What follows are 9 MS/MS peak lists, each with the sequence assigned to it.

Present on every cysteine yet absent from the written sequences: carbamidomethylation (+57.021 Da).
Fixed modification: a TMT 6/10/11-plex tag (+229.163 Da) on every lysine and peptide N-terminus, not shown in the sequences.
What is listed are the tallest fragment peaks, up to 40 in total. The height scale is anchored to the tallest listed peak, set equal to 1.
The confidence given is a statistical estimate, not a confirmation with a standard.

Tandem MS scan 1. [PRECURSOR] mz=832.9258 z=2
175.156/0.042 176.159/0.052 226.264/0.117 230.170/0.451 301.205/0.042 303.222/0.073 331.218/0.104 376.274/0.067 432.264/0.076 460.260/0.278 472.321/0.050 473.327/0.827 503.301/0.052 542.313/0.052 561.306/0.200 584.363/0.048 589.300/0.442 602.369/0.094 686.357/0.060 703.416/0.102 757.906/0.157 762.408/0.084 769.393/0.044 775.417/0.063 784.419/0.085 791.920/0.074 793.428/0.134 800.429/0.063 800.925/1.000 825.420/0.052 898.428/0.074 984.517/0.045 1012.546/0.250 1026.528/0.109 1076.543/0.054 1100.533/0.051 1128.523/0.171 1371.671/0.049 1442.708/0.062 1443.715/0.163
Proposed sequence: TEEPM[Oxidation]ETEPK (99%)
Calculated mass: 1663.8380 Da
Bonds covered: 8 of 9
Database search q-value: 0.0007
Order not fixed by the main ion series: M5-E6
Fragment assignments: 800.93: precursor-CH4SO^2; 473.33: y2; 230.17: tag ion; 589.30: b3; 460.26: b2; 1012.55: y7-CH4SO; 561.31: a3; 1128.52: b8-CH4SO; 331.22: b1; 703.42: y4; 602.37: y3; 432.26: a2; 898.43: b6-CH4SO; 303.22: a1; 376.27: y1; 686.36: b4; 1076.54: y7; 584.36: y3-H2O; 769.39: b5-CH4SO

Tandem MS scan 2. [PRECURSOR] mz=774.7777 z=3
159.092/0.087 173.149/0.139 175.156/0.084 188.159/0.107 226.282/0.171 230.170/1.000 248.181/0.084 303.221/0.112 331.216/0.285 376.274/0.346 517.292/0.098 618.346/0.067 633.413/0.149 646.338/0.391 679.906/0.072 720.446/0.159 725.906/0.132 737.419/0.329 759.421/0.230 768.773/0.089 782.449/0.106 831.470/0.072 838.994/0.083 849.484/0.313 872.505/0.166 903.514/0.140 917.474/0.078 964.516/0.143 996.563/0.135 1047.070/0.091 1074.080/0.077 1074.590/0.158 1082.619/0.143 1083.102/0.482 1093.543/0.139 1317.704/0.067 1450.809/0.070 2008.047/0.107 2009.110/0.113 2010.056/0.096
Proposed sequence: TWEILKEDESGSLK (99%)
Calculated mass: 2321.3087 Da
Bonds covered: 12 of 13
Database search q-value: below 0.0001
Order not fixed by the main ion series: G11-S12
Fragment assignments: 230.17: tag ion; 646.34: b3; 376.27: y1; 737.42: b8^2; 849.48: y6; 331.22: b1; 759.42: b4; 872.51: b5; 720.45: y5; 633.41: y4; 964.52: y7; 903.51: y12^2; 1093.54: y8; 996.56: y13^2; 725.91: y9^2; 303.22: a1; 782.45: y10^2; 517.29: b2; 768.77: precursor-H2O^3; 159.09: immonium W; 838.99: y11^2; 917.47: b12^2; 679.91: b7^2; 831.47: y6-H2O; 1450.81: y9; 618.35: a3

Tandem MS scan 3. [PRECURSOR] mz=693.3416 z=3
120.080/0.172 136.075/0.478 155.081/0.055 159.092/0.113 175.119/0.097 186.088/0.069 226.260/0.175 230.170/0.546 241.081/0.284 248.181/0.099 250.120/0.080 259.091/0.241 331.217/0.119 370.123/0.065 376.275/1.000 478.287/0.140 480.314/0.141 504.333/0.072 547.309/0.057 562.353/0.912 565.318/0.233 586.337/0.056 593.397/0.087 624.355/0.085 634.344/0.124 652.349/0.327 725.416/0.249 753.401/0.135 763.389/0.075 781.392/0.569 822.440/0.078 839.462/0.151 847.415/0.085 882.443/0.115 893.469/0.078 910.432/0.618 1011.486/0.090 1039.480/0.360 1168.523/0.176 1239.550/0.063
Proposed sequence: TFSSEEEEANYWK (99%)
Calculated mass: 2077.0046 Da
Bonds covered: 12 of 12
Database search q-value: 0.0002
Order not fixed by the main ion series: none
Fragment assignments: 376.28: y1; 562.35: y2; 910.43: b6; 781.39: b5; 230.17: tag ion; 136.08: immonium Y; 1039.48: b7; 652.35: b4; 241.08: internal EE-H2O; 725.42: y3; 259.09: internal EE; 565.32: b3; 1168.52: b8; 120.08: immonium F; 839.46: y4; 478.29: b2; 753.40: a5; 634.34: b4-H2O; 331.22: b1; 882.44: a6; 159.09: immonium W; 1011.49: a7; 624.36: a4; 822.44: y4-NH3; 893.47: y5-NH3; 763.39: b5-H2O; 186.09: internal AN; 1239.55: b9; 547.31: b3-H2O

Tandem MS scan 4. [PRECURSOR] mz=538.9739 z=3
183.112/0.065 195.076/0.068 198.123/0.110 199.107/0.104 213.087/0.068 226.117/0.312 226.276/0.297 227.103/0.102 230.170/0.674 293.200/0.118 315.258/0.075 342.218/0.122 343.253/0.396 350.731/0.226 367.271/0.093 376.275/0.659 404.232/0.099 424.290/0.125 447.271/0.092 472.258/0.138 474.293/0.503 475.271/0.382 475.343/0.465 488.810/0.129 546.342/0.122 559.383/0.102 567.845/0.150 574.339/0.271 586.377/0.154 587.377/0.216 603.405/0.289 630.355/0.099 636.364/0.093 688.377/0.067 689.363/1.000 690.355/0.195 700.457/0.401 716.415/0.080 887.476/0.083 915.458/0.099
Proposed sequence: SSAVDPEPQVK (99%)
Calculated mass: 1613.9030 Da
Bonds covered: 8 of 10
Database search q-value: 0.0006
Order not fixed by the main ion series: S1-S2, P6-E7
Fragment assignments: 689.36: b5; 230.17: tag ion; 376.28: y1; 475.34: y2; 700.46: y4; 475.27: b3; 226.12: internal PQ; 603.41: y3; 574.34: b4; 350.73: y4^2; 586.38: y3-NH3; 342.22: y4-NH3^2; 546.34: a4; 198.12: internal PQ-CO; 199.11: internal PE-CO; 227.10: internal PE; 404.23: b2; 915.46: b7; 447.27: a3; 213.09: internal DP

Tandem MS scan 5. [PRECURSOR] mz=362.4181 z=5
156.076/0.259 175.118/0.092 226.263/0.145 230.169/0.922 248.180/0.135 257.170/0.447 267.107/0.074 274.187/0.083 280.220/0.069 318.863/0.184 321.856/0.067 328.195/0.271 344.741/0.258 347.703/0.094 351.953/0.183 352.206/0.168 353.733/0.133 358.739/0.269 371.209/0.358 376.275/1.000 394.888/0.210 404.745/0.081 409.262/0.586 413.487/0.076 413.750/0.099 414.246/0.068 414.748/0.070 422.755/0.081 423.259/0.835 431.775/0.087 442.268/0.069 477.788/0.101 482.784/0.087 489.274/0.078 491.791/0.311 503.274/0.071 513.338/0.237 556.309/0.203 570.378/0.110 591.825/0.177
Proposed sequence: EKEHEALHK (99%)
Calculated mass: 1807.0561 Da
Bonds covered: 7 of 8
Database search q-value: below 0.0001
Order not fixed by the main ion series: E1-K2
Fragment assignments: 376.28: y1; 230.17: tag ion; 423.26: b3^2; 257.17: y2^2; 371.21: b5^3; 491.79: b4^2; 328.20: b4^3; 358.74: b2^2; 513.34: y2; 394.89: b6^3; 556.31: b5^2; 591.83: b6^2; 413.75: y5^2; 482.78: b4-H2O^2; 404.75: y5-H2O^2; 267.11: internal EH; 414.75: b3-NH3^2; 321.86: y6^3

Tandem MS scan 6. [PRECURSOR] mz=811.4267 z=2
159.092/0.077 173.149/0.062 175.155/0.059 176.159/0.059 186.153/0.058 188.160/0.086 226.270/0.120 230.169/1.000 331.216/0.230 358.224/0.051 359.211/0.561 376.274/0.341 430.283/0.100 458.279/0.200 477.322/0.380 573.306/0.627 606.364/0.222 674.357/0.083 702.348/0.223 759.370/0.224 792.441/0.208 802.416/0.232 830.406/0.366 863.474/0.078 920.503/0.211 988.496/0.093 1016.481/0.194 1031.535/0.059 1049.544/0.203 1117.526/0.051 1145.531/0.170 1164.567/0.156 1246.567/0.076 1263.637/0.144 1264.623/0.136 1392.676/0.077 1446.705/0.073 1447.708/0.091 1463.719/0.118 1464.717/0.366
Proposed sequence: EVDEGAWETK (99%)
Calculated mass: 1620.8401 Da
Bonds covered: 9 of 9
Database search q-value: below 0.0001
Order not fixed by the main ion series: none
Fragment assignments: 230.17: tag ion; 573.31: b3; 359.21: b1; 477.32: y2; 830.41: b6; 376.27: y1; 802.42: precursor-H2O^2; 331.22: a1; 759.37: b5; 702.35: b4; 606.36: y3; 920.50: y6; 792.44: y4; 1049.54: y7; 458.28: b2; 1016.48: b7; 1145.53: b8; 1164.57: y8; 1263.64: y9; 430.28: a2; 988.50: a7; 674.36: a4; 863.47: y5; 159.09: immonium W; 1246.57: b9; 1031.54: y7-H2O; 1117.53: a8

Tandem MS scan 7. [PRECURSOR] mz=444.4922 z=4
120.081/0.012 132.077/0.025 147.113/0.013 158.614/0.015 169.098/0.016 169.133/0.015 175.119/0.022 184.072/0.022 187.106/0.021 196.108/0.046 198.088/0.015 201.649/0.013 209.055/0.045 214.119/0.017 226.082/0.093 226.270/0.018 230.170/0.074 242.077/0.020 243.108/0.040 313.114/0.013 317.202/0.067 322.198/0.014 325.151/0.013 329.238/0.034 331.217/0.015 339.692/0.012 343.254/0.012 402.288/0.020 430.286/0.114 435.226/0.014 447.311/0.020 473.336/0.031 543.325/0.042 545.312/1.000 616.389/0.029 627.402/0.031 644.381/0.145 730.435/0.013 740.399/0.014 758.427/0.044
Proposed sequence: VPHDPVALEEHFR (85%); else anything else (15%)
Calculated mass: 1773.9365 Da
Bonds covered: 3 of 12
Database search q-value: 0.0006
Order not fixed by the main ion series: P2-D4, P5-F12
Fragment assignments: 230.17: tag ion; 329.24: b1; 175.12: y1; 339.69: b4^2; 120.08: immonium F

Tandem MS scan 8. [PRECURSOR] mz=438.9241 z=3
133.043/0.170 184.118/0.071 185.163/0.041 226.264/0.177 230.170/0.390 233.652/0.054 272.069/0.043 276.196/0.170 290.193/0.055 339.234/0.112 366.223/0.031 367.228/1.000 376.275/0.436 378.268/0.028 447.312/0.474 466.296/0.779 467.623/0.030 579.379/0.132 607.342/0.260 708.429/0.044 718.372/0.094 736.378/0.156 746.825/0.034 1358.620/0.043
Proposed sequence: HVIECAK (99%)
Calculated mass: 1313.7531 Da
Bonds covered: 6 of 6
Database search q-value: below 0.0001
Order not fixed by the main ion series: none
Fragment assignments: 367.23: b1; 466.30: b2; 447.31: y2; 376.28: y1; 230.17: tag ion; 607.34: y3; 133.04: immonium C(cam); 736.38: y4; 579.38: b3; 339.23: a1; 718.37: y4-H2O; 184.12: b1^2; 290.19: b3^2; 233.65: b2^2; 708.43: b4

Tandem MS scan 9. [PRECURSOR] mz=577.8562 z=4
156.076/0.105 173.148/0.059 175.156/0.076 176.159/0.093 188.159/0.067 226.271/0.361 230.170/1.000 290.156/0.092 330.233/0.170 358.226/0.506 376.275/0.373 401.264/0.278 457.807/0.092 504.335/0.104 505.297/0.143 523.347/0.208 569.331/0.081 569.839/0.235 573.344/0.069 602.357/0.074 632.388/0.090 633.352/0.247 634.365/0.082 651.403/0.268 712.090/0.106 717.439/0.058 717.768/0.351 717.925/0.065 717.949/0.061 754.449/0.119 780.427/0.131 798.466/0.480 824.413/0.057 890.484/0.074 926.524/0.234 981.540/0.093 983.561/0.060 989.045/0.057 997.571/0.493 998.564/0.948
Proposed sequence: VKDIFKEEQQK (99%)
Calculated mass: 2307.3974 Da
Bonds covered: 6 of 10
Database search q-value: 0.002
Order not fixed by the main ion series: V1-D3, F5-K6
Fragment assignments: 230.17: tag ion; 376.28: y1; 401.26: b3^2; 754.45: y8^2; 504.34: y2; 457.81: b4^2; 632.39: y3; 602.36: b9^3; 890.48: y5; 573.34: precursor-H2O^4

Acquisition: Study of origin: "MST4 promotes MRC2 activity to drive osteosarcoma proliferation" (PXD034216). The biological material was derived from Homo sapiens. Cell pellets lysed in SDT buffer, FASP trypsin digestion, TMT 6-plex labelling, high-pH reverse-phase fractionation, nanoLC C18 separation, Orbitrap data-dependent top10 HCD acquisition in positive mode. Sample details: strain: SaOS-2; material: osteosarcoma cells; tmt mix: MST4 overexpression and empty vector control, three replicates each. Proteolysis: trypsin. Fragmentation was carried out by HCD, with Orbitrap Fusion as the instrument.